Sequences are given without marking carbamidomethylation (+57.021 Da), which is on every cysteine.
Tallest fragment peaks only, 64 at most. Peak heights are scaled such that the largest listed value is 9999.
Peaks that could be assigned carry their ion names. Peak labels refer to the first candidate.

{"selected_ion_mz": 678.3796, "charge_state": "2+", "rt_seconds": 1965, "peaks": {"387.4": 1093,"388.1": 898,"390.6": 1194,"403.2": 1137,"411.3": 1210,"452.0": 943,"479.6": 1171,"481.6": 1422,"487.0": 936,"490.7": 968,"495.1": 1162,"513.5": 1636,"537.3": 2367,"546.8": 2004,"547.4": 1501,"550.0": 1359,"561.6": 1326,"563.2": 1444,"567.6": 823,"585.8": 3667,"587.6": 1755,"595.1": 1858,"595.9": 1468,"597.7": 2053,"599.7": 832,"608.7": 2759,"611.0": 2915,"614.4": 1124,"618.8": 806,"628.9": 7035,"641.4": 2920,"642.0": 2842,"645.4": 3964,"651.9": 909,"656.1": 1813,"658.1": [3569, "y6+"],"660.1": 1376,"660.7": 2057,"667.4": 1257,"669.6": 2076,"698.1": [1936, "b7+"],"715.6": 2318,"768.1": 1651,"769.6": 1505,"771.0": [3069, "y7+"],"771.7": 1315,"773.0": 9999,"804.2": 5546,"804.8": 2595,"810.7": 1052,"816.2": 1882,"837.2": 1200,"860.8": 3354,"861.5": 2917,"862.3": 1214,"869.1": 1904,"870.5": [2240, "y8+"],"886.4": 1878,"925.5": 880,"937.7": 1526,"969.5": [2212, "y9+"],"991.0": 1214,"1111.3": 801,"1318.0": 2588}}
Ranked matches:
- DIGTVVLPDAEVK | 90%
Mods: none; Mass error: +7.6 ppm; Matched intensity: 10%; Taxon: Trichococcus patagoniensis; Residues the ladder does not order: D1-T4, P8-K13

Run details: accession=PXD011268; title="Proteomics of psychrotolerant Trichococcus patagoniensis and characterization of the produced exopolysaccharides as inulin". Sample from Trichococcus patagoniensis. Experimental condition: strain: DSM 18806T; material: cells; treatment: growth at 30 °C; extract: French press lysate, in-gel tryptic digest; fraction: gel slice c. Digest: trypsin. The peptide ions were fragmented by CID; the mass spectrometer was LTQ Orbitrap. Low-resolution MS/MS; allow 0.5 m/z on fragment masses.